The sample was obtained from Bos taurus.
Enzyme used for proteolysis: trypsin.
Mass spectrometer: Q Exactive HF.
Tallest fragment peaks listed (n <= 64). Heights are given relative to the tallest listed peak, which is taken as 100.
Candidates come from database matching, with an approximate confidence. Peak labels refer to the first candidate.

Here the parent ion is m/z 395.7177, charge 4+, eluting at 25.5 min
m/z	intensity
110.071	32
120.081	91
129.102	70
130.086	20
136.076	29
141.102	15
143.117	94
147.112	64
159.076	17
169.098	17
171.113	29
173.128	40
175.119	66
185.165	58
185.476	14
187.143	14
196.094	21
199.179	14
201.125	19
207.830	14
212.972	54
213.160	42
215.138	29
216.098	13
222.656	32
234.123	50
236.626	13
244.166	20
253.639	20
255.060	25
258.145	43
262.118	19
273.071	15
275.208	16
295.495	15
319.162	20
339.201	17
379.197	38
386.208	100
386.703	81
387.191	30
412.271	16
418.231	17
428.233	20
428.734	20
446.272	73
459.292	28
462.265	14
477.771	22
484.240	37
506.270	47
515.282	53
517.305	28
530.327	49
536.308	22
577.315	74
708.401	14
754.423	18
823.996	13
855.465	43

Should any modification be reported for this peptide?
No, there is none to report.

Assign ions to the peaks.
mz,ion
147.112,y1 +K
275.208,y2 +K
412.271,y3 +H
754.423,y6 +NDI
855.465,y7 +T
428.233,y7(2+)
477.771,y8(2+) +V
215.138,b2 +LT
387.191,b4 +GD
484.240,b5 +P
129.102,y1-H2O
130.086,y1-NH3
187.143,a2
244.166,a3
110.071,H immonium
428.734,y7(2+) 13C

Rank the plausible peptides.
LTGDPAAVTNDIHKK, 99%